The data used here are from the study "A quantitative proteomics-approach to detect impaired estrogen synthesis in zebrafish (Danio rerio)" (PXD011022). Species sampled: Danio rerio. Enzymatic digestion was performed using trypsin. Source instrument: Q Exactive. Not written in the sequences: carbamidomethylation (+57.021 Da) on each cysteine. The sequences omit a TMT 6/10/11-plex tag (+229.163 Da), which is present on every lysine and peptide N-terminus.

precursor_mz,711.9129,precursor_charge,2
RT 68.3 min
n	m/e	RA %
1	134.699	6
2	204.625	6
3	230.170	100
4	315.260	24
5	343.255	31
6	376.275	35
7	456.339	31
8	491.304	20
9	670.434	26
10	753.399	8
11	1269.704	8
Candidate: ILVDFDDK - 99%
Elemental formula: C60[13C]8H109N11[15N]2O19 | Error: -4.2 ppm | Intensity explained: 94% | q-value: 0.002 | Observed mass: 1421.811 Da | Residues whose order the peaks leave open: V3-D4, F5-D6
Annotation: y1 = 376.275, y2 = 491.304, y4 = 753.399, b1 = 343.255, b2 = 456.339, b4 = 670.434, a1 = 315.260, intact tag = 230.170